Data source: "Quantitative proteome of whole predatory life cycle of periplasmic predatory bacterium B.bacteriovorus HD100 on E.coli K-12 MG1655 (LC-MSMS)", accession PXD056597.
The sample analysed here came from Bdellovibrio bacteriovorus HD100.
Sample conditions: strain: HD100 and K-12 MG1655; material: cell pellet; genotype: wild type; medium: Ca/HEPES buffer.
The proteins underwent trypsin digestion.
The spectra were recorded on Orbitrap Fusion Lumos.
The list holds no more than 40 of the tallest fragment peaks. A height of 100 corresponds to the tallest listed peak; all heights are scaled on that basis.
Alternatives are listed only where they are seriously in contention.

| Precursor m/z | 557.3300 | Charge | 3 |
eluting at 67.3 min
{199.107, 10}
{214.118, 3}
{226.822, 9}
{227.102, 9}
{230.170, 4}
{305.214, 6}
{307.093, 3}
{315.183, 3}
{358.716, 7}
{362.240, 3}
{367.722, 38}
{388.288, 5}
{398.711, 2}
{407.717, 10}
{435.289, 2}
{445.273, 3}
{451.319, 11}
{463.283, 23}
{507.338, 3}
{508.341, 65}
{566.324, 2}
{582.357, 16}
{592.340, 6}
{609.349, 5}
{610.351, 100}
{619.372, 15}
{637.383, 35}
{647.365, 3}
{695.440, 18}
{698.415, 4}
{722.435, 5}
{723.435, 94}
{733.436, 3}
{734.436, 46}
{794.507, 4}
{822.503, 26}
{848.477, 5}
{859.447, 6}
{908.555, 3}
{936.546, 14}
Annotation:
y1+ +K[+304.2071] 451.319
y2+ +G 508.341
y3+ +E 637.383
y4+ +P 734.436
y4++ 367.722
y5+ +N 848.477
b1+ +[+304.2071]-G 362.240
b2+ +T 463.283
b3+ +F 610.351
b4+ +L 723.435
b5+ +V 822.503
b6+ +N 936.546
y3-H2O+ 619.372
y4-H2O++ 358.716
b2-H2O+ 445.273
b3-H2O+ 592.340
a2+ 435.289
a3+ 582.357
a4+ 695.440
a5+ 794.507
a6+ 908.555
internal PE-CO 199.107
internal VN 214.118
internal PE 227.102
whole tag 305.214
Assignment: [+304.2071]-GTFLVNPEGK[+304.2071] (confidence 99%)
PTMs: a TMTpro tag on the N-terminus and a TMTpro tag on K10
Theoretical neutral mass: 1668.9696 Da
Matched intensity: 89%
Bond coverage: 9 of 9
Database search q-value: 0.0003
Protein match: Alkyl hydroperoxide reductase C (ahpC, Q6MK92)
Neutral mass: 1668.968 Da